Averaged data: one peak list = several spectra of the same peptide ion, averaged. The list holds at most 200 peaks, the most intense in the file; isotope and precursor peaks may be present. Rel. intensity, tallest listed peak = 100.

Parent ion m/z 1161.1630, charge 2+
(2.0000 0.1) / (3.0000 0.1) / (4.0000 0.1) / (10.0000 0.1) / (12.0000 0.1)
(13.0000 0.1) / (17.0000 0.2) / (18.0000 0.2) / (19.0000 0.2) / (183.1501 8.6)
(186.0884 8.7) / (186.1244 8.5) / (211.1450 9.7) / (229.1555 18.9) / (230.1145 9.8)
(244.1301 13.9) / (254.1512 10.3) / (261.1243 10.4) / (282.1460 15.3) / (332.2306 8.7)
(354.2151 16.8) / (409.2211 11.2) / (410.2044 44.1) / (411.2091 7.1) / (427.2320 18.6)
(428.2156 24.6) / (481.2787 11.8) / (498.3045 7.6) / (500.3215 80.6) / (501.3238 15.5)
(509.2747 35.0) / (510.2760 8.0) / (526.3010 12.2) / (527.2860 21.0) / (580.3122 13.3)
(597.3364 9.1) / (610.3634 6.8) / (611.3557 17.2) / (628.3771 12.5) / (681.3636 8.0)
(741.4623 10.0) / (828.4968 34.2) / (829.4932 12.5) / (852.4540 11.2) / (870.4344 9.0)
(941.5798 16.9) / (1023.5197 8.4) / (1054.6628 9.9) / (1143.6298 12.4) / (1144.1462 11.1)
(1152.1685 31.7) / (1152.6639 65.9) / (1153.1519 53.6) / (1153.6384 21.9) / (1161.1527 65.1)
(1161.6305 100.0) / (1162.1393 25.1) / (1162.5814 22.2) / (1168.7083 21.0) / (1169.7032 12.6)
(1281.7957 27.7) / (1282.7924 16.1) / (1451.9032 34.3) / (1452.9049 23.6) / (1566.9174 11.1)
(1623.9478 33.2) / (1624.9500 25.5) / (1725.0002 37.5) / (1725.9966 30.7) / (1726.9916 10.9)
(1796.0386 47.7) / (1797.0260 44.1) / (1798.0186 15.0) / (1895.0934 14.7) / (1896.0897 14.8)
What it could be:
  QGIQVATGDGILNLLSLQPAGKK (almost certain, 99%)
Modified residues: none
Formula: C102H177N29O32
Matched intensity: 78%
Order not shown by the fragments: Q1-G2, I3-Q4, G10-I11, P19-A20, G21-K23
Fragment assignments:
332.2306	y3
500.3215	y5
628.3771	y6
741.4623	y7
828.4968	y8
941.5798	y9
1054.6628	y10
1168.7083	y11
1281.7957	y12
1451.9032	y14
1566.9174	y15
1623.9478	y16
1725.0002	y17
1796.0386	y18
1895.0934	y19
186.0884	b2
427.2320	b4
526.3010	b5
597.3364	b6
870.4344	b9
1153.6384	b12
611.3557	y6-NH3
282.1460	b3-NH3
409.2211	b4-H2O
410.2044	b4-NH3
509.2747	b5-NH3
580.3122	b6-NH3
681.3636	b7-NH3
1023.5197	b11-NH3
498.3045	a5
1152.1685	parent-H2O++
1152.6639	parent-NH3++
1161.1527	parent++
186.1244	internal-GK
230.1145	internal-ATG
354.2151	internal-PAGK
411.2091	b4-NH3 isotope
501.3238	y5 isotope
510.2760	b5-NH3 isotope
829.4932	y8 isotope
1153.1519	parent-NH3++ isotope
1169.7032	y11 isotope
1282.7924	y12 isotope
1452.9049	y14 isotope
1624.9500	y16 isotope
1725.9966	y17 isotope
1726.9916	y17 2nd isotope
1797.0260	y18 isotope
1798.0186	y18 2nd isotope
1896.0897	y19 isotope

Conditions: Biological source: Escherichia coli. How were the ions fragmented? By HCD.